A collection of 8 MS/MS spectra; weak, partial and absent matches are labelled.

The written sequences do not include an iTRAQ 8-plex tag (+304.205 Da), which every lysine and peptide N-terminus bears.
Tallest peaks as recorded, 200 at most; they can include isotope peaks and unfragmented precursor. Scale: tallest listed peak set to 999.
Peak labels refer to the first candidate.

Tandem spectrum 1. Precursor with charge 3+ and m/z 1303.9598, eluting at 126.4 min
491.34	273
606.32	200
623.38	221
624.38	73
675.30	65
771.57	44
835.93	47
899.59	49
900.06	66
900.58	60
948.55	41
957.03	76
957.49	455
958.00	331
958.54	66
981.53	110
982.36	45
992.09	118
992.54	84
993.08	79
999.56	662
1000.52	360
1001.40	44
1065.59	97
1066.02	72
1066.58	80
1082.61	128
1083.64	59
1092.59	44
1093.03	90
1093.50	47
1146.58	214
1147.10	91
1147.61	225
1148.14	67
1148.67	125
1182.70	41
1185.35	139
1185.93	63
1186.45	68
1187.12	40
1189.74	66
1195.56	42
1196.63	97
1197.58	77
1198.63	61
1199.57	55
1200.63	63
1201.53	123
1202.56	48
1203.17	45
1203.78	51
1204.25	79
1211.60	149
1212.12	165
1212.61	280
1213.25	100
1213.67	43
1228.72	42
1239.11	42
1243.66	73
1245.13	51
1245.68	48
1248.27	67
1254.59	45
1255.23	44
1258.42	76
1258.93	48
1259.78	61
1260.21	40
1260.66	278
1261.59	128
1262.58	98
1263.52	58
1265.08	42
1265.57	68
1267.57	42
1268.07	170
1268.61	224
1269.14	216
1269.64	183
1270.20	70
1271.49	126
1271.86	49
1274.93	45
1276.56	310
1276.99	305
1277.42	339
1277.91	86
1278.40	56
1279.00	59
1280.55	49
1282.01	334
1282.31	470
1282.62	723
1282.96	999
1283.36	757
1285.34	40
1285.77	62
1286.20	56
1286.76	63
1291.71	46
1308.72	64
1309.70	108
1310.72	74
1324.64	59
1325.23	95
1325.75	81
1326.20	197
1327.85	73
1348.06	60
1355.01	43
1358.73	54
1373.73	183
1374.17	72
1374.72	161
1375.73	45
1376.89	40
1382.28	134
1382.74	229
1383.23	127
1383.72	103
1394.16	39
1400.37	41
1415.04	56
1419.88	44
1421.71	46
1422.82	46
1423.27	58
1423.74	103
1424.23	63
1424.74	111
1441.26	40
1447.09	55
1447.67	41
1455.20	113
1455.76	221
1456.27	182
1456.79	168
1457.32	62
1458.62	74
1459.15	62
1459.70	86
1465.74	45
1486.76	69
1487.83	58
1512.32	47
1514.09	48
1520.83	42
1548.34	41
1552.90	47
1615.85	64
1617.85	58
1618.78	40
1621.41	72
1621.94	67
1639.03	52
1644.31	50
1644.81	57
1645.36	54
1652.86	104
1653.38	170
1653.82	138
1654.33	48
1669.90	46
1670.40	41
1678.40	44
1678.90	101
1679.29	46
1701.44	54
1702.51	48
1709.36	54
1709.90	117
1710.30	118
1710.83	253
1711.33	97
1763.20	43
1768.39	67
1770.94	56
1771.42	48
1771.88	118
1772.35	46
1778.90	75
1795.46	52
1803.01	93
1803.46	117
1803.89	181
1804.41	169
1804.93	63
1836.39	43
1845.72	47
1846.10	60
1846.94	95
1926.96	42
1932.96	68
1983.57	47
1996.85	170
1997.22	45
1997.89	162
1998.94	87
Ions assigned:
  999.56 y8
  957.49 b11^2+
  1000.52 y8 13C
  1212.61 b15^2+
  1260.66 y10
  491.34 b2
  1382.74 b18^2+
  1269.14 b16^2+
  1146.58 y9
  606.32 b3
  1373.73 y11
  1456.27 b19^2+ or y21-H2O^2+
  1996.85 y16
  1804.41 b25^2+
  1653.82 b9-NH3
  1261.59 y10 13C
  1710.30 y25^2+
  981.53 b6
  1652.86 y24^2+ or b9-H2O
  1325.75 b17^2+
  1778.90 y14
  1486.76 y12
  675.30 y5
  1615.85 y13
  1487.83 y12 13C
  982.36 b6 13C
Best candidate: ADN(+0.98)NFNKEQQN(+0.98)AFYEILNM(+15.99)PNLNEEQR, speculative, 35%; alternatively ADN(+0.98)NFNKEQ(+0.98)QNAFYEILNM(+15.99)PNLNEEQR, speculative, 10%; alternatively ADN(+0.98)NFNKEQQ(+0.98)NAFYEILNM(+15.99)PNLNEEQR, speculative, 10%; alternatively ADN(+0.98)NFN(+0.98)KEQQNAFYEILNM(+15.99)PNLNEEQR, speculative, 10%

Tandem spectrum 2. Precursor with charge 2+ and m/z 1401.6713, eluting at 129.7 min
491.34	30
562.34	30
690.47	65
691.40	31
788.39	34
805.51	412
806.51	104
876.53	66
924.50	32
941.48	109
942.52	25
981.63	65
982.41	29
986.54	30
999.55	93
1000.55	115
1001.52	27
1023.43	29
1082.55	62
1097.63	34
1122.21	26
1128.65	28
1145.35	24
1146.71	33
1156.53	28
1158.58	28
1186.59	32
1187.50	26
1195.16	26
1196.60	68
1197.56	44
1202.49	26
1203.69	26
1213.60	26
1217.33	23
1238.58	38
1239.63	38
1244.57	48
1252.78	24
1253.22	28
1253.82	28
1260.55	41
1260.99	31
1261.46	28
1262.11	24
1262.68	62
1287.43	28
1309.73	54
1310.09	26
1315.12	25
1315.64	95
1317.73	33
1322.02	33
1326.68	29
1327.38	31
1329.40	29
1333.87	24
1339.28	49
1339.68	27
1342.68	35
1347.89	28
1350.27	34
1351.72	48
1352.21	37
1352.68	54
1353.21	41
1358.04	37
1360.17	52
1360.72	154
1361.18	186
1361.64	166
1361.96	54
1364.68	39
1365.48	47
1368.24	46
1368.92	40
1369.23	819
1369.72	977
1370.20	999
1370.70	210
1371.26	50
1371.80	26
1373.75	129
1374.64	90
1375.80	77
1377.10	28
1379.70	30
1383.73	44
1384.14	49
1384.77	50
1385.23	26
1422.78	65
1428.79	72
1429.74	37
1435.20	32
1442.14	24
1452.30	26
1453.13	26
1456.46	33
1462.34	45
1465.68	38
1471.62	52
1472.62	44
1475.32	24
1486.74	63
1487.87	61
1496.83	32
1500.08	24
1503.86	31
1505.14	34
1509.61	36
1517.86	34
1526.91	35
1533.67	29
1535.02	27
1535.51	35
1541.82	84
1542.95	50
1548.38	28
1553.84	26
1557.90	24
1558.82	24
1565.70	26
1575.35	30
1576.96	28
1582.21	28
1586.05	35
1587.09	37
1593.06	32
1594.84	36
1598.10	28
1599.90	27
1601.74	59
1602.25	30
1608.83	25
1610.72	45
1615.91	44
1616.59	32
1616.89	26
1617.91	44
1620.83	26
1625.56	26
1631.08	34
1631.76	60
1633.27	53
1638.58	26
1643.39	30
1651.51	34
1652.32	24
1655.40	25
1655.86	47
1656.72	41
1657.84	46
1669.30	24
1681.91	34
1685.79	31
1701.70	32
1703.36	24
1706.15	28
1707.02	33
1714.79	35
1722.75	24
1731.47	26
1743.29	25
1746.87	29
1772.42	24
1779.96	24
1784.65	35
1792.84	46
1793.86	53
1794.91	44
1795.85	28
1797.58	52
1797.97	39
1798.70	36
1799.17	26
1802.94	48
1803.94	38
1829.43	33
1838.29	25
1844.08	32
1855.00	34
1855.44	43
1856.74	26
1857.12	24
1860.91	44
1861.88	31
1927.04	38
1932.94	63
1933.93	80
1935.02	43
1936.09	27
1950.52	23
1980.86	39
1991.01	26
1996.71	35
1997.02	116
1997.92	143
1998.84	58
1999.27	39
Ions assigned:
  805.51 b4
  1997.92 y16 13C
  1373.75 y11
  1997.02 y16
  806.51 b4 13C
  1315.64 b8
  999.55 y8
  1374.64 y11 13C
  1541.82 b10
  1428.79 b9
  876.53 b5
  690.47 b3
  1542.95 b10 13C
  1802.94 b12
  1655.86 b11
  1615.91 y13
  1656.72 b11 13C
  1803.94 b12 13C
  1429.74 b9 13C
  1186.59 b7
  691.40 b3 13C
  562.34 b2
  1187.50 b7 13C
Best candidate: EQQN(+0.98)AFYEILNM(+15.99)PNLNEEQR via the M+1 peak, fair, 65%

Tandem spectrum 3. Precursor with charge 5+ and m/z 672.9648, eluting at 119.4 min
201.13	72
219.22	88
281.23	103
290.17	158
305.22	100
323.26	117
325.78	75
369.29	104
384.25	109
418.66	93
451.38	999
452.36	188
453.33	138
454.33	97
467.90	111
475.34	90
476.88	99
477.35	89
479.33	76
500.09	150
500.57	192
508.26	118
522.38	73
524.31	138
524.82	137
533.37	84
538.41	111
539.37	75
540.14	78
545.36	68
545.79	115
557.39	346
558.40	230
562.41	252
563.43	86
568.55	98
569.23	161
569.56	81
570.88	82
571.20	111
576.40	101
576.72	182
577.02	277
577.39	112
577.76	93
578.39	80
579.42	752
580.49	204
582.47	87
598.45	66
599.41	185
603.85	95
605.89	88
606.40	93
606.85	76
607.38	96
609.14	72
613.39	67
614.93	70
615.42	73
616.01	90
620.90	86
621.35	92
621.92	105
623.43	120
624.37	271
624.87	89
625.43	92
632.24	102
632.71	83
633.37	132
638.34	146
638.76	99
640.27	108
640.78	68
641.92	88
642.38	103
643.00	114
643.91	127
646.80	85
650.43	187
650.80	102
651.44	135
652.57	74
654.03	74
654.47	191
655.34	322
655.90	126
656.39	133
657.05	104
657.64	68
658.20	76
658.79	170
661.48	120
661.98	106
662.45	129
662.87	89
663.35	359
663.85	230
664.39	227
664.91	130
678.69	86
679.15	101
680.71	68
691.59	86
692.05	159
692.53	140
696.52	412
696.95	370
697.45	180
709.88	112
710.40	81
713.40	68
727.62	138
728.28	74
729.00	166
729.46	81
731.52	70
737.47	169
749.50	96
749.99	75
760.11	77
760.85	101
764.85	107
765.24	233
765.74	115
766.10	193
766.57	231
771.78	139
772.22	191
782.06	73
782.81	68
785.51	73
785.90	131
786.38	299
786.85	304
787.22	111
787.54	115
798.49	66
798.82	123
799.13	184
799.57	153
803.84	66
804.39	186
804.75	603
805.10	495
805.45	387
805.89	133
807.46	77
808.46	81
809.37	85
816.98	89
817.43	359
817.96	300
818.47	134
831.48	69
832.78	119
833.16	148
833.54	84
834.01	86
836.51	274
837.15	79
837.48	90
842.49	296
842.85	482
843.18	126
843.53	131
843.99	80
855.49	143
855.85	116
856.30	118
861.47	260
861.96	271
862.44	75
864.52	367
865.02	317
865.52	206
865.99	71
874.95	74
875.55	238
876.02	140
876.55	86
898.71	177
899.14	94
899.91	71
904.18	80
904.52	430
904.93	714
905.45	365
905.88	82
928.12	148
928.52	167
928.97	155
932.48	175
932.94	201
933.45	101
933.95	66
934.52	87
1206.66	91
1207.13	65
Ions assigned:
  451.38 y1
  579.42 y2
  864.52 b10^2+
  817.43 y13^2+
  836.51 y5
  624.37 b3
  580.49 y2 13C
  452.36 y1 13C
  650.43 y3
  737.47 b4
  607.38 b3-NH3
  606.40 b3-H2O
  1206.66 b17^2+
  477.35 b2
  325.78 y3^2+
  874.95 y14^2+
Best candidate: N(+0.98)GFIQSLKDDPSQSAN(+0.98)VLGEAQK, tentative, 60%; alternatively N(+0.98)GFIQSLKDDPSQ(+0.98)SANVLGEAQK, speculative, 25%; alternatively N(+0.98)GFIQSLKDDPSQSANVLGEAQK via the M+1 peak, speculative, 10%

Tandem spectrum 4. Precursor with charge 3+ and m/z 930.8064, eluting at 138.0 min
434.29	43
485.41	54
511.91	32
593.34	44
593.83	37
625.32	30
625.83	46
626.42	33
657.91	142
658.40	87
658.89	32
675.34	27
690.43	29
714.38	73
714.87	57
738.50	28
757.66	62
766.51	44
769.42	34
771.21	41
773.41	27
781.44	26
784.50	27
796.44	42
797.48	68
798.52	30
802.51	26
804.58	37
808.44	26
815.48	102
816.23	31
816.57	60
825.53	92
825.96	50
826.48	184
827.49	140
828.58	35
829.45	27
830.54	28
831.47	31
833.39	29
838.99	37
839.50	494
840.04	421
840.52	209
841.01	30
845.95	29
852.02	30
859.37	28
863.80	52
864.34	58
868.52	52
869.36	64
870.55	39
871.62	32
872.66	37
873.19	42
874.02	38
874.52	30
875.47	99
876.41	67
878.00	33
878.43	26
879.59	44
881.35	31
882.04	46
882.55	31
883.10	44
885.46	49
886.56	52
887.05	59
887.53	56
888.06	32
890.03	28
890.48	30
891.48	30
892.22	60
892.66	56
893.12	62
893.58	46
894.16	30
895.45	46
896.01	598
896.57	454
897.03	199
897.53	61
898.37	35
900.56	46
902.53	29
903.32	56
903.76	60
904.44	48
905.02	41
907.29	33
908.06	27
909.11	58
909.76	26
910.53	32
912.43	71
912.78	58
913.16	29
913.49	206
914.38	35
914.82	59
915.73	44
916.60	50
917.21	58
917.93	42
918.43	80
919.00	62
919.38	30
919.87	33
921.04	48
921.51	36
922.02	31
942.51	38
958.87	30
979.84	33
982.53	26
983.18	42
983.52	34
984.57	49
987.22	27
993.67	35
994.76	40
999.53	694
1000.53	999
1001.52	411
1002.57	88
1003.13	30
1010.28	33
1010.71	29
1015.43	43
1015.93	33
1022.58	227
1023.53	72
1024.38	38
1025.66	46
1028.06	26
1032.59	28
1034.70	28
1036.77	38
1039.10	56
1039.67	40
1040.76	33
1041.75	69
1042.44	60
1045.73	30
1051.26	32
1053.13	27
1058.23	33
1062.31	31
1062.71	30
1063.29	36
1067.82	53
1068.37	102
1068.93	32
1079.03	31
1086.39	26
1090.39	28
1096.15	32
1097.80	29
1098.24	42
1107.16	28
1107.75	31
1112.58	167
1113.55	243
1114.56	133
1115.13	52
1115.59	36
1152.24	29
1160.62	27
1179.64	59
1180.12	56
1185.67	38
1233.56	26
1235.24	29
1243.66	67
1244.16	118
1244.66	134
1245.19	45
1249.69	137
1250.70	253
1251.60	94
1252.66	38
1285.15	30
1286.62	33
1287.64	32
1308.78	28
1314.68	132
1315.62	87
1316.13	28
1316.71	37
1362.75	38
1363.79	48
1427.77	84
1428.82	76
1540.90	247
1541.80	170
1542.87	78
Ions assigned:
  1000.53 y8
  896.01 b12^2+
  839.50 b11^2+
  1250.70 y10
  1540.90 b10
  1113.55 y9
  1022.58 b6
  1541.80 b10 13C
  657.91 b8^2+
  1244.66 b18^2+
  1114.56 y9 13C
  1314.68 b8
  875.47 b5
  1251.60 y10 13C
  1315.62 b8 13C
  1427.77 b9
  1428.82 b9 13C
  1023.53 b6 13C
  876.41 b5 13C
  1363.79 y11
  434.29 b1
  1185.67 b7
  690.43 b3
Best candidate: EQQNAFYEILHLPNLN(+0.98)EEQR, tentative, 45%; alternatively EQQNAFYEILHLPNLNEEQ(+0.98)R, speculative, 25%; alternatively EQQNAFYEILHLPN(+0.98)LNEEQR, speculative, 20%

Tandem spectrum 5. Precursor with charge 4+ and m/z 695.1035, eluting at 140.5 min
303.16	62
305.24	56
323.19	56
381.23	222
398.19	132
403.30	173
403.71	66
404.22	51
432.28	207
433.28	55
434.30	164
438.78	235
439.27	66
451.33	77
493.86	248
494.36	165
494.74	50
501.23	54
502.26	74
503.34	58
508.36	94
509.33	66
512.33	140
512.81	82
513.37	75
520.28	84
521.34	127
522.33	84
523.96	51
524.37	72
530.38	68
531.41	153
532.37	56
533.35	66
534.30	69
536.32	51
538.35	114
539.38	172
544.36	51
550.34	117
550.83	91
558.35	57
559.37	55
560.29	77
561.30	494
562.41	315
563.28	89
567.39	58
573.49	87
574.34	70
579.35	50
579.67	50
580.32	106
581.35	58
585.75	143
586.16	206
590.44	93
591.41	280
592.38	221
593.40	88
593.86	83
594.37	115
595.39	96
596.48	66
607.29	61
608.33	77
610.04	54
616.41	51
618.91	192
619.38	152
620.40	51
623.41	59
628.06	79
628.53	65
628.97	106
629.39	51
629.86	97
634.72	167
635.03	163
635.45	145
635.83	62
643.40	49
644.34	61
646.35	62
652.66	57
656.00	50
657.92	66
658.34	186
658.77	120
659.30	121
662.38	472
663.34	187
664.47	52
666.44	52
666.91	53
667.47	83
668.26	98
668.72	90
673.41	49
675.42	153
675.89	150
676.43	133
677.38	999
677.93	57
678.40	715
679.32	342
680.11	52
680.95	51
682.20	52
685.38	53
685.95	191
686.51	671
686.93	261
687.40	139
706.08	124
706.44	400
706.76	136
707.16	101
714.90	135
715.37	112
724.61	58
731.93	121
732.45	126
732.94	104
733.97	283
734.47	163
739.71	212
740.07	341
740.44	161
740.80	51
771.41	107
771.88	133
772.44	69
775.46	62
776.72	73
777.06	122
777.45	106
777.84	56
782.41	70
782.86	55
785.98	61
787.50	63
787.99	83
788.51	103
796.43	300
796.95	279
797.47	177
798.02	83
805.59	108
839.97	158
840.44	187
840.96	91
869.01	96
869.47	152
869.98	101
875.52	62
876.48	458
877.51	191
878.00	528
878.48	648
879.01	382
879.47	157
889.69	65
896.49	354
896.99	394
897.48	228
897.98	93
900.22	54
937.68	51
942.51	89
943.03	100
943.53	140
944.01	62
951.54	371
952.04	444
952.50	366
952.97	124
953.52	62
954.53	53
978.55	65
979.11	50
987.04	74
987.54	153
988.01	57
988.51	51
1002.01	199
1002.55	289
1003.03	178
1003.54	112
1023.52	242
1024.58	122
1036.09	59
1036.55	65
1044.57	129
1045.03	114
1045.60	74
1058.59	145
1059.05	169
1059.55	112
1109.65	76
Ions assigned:
  878.00 y14^2+
  561.30 y4
  662.38 y5
  876.48 b5
  951.54 y15^2+
  896.49 b12^2+
  796.43 y13^2+
  1023.52 b6
  432.28 y3
  618.91 y10^2+
  877.51 b5 13C
  663.34 y5 13C
  434.30 b1
  839.97 b11^2+
  675.42 y11^2+
  1058.59 b15^2+
  1044.57 y17^2+
  1024.58 b6 13C
  731.93 y12^2+
  805.59 b4
  771.41 b10^2+
  303.16 y2
  775.46 y6
  433.28 y3 13C
Best candidate: EQQN(+0.98)AFYEILHLPNLTEEQR, tentative, 60%; alternatively EQQ(+0.98)NAFYEILHLPNLTEEQR, speculative, 30%; alternatively EQ(+0.98)QNAFYEILHLPNLTEEQR, speculative, 10%

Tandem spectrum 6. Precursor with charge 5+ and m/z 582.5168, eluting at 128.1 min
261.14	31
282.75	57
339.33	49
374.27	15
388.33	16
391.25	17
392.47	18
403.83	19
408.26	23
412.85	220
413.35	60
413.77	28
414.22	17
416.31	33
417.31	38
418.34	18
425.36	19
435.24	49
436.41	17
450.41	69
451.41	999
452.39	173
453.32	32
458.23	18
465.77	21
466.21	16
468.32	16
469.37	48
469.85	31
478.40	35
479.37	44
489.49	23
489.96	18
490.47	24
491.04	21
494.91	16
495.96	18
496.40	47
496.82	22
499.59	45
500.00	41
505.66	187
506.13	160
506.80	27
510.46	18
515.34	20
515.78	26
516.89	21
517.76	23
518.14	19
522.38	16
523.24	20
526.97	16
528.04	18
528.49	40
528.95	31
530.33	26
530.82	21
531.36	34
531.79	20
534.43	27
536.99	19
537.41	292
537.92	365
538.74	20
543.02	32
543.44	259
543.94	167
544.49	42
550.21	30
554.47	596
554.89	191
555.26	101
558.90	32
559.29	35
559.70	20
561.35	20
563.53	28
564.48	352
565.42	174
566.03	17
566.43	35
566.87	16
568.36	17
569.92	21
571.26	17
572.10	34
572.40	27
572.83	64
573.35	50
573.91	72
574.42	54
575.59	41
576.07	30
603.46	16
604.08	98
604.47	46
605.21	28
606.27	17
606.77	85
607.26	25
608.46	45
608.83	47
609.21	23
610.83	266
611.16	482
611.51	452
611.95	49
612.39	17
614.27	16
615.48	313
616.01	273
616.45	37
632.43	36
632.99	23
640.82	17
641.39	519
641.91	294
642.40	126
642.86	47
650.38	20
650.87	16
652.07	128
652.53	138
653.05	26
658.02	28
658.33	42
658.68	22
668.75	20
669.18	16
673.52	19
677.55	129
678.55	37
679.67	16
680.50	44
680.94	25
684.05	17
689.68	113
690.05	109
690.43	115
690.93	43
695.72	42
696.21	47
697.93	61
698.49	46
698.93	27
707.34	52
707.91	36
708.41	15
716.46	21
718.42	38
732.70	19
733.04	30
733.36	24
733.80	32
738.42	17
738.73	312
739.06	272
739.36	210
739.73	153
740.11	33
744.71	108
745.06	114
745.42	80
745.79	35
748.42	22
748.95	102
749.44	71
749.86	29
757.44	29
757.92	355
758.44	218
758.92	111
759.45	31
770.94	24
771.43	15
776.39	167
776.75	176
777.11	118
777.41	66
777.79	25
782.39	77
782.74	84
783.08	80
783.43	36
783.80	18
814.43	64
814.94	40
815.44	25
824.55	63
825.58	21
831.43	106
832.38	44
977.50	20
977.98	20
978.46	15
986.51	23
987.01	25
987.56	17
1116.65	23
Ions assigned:
  451.41 y1
  641.39 y8^2+
  757.92 b11^2+
  564.48 y2
  412.85 y4^2+
  565.42 y2 13C
  452.39 y1 13C
  677.55 y3
  831.43 y19^3+
  824.55 y4
  678.55 y3 13C
  632.43 b3
  531.36 b2
  825.58 y4 13C
Best candidate: IITHPNFN(+0.98)GNTLDNDIM(+15.99)LIK, fair, 75%; alternatively IITHPN(+0.98)FNGNTLDNDIM(+15.99)LIK, speculative, 10%; alternatively IITHPNFNGN(+0.98)TLDNDIM(+15.99)LIK, speculative, 10%

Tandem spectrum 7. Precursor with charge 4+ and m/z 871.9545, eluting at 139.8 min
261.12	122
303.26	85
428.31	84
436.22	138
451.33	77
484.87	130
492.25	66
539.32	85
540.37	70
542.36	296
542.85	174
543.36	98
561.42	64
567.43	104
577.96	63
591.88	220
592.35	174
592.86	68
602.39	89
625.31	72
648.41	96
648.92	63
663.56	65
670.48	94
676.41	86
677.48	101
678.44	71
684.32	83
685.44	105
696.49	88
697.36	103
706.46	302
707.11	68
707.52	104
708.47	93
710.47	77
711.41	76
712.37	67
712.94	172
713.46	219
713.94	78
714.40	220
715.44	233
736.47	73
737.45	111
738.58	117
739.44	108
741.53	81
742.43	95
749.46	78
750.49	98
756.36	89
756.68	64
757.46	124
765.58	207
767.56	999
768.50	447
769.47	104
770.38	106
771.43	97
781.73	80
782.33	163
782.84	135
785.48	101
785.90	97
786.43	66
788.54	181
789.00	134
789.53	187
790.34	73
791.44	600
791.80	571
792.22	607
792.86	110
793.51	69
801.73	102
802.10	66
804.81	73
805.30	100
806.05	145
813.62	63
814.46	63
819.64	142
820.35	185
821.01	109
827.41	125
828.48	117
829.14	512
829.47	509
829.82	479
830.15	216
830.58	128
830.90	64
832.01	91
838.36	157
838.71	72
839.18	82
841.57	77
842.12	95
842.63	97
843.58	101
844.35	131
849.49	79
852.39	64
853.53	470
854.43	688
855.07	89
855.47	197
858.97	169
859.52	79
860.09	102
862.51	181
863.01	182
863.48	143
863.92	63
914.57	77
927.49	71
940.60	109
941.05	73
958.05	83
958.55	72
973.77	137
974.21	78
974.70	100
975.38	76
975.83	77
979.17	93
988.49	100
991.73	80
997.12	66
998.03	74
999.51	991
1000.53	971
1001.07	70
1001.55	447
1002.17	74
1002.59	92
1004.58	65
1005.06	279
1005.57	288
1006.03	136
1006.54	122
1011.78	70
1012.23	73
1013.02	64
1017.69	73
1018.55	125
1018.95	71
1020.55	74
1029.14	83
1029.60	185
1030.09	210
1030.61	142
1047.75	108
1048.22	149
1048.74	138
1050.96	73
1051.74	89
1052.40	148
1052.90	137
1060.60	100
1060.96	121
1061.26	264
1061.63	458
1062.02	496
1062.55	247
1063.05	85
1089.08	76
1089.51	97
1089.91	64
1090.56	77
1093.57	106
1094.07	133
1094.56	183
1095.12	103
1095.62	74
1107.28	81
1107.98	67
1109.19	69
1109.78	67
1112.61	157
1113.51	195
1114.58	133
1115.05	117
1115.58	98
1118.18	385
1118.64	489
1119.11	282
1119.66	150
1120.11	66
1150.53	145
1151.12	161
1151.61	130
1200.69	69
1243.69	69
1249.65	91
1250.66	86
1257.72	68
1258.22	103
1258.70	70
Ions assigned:
  999.51 y8
  791.44 b14^3+
  829.14 y20^3+ or b15^3+
  1062.02 b12^2+
  1118.18 b13^2+
  1005.06 b11^2+
  1112.61 y9
  738.58 y12^2+
  567.43 b2
  1249.65 y10
  1250.66 y10 13C
  539.32 a2
  303.26 y2
  958.05 y15^2+
Best candidate: FN(+0.98)KEQQNAFYEILHLPNLNEEQR via the M+1 peak, fair, 70%; alternatively FN(+0.98)KEQQNAFYEILHLPN(+0.98)LNEEQR, speculative, 5%; alternatively FNKEQ(+0.98)QNAFYEILHLPNLNEEQR via the M+1 peak, speculative, 5%

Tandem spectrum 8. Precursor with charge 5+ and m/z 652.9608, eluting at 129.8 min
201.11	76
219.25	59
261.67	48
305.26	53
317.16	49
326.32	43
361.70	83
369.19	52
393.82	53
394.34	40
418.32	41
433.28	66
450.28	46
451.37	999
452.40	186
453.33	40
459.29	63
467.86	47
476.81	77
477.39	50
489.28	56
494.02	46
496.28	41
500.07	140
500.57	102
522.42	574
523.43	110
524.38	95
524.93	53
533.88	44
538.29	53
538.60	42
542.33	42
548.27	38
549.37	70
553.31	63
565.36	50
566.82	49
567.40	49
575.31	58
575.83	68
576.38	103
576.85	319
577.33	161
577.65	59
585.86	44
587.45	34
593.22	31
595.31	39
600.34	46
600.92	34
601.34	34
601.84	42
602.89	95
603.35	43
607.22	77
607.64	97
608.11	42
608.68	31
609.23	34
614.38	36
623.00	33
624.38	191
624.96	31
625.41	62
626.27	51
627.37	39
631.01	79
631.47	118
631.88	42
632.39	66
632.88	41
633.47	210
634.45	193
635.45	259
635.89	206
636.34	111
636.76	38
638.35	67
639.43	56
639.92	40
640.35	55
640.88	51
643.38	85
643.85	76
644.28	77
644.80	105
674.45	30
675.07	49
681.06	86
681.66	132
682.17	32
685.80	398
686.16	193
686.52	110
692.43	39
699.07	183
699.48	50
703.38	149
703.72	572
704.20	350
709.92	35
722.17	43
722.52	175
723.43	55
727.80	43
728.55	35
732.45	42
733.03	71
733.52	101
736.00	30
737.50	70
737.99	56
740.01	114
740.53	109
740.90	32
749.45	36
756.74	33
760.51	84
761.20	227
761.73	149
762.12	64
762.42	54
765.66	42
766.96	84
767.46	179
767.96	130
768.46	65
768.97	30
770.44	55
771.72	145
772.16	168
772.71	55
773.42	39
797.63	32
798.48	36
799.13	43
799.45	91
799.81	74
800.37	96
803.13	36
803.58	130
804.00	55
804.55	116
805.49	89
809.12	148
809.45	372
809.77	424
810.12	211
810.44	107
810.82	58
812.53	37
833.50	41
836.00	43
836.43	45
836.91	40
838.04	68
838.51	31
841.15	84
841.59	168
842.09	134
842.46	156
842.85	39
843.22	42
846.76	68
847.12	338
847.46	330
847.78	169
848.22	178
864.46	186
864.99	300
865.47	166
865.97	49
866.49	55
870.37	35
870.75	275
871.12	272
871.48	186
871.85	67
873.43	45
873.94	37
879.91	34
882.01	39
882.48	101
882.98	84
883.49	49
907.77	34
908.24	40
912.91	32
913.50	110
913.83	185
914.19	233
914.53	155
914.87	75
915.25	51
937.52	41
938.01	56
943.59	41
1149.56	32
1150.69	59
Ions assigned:
  451.37 y1
  522.42 y2
  847.46 b5-H2O
  633.47 y3-H2O
  624.38 b3
  452.40 y1 13C
  722.52 y4
  523.43 y2 13C
  766.96 y12^2+
  737.50 b4
  723.43 y4 13C
  477.39 b2
Best candidate: N(+0.98)GFIQSLKDDPSQSANLLAEAK via the M+1 peak, tentative, 40%; alternatively N(+0.98)GFIQSLKDDPSQSAN(+0.98)LLAEAK, speculative, 25%; alternatively N(+0.98)GFIQSLKDDPSQ(+0.98)SANLLAEAK, speculative, 15%

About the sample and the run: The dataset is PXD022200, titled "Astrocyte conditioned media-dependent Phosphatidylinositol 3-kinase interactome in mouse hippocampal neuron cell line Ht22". In terms of species, the sample is from Mus musculus. Sample conditions: strain: Ht22; material: cells; extract: PI3K p85 immunoprecipitate; mixed channels: astrocyte conditioned media x3, cell-free media x3, blocking-peptide negative control. Protease: trypsin. The instrument in this experiment was Orbitrap Fusion; ions were fragmented by CID. Fragment m/z values are accurate only to about 0.5.